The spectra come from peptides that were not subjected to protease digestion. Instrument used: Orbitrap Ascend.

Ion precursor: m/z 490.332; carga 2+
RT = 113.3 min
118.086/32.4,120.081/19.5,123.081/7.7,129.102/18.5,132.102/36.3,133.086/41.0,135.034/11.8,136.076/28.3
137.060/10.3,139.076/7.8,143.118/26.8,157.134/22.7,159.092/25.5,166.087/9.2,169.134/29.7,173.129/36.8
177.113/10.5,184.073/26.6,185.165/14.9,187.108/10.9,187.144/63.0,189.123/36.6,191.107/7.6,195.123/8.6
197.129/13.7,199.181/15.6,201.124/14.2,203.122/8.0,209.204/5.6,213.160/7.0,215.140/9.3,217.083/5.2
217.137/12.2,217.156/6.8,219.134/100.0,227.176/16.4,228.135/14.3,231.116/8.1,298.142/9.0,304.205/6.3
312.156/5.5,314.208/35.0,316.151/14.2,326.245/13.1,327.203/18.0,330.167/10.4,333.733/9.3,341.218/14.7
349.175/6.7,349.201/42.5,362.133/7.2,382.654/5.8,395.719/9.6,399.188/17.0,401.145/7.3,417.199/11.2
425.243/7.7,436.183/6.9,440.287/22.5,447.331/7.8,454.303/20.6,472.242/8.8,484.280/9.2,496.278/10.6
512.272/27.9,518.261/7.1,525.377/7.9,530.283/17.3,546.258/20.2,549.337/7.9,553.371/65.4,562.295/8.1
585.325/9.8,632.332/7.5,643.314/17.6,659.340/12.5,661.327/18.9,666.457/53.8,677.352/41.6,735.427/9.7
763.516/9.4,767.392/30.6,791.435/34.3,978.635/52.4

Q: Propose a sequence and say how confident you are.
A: ILVQVIPVV (99%)

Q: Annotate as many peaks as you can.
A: 553.37 = b5, 666.46 = b6, 314.21 = y3, 118.09 = y1, 454.30 = b4, 227.18 = b2, 199.18 = a2, 326.25 = b3, 763.52 = b7, 525.38 = a5, 217.16 = y2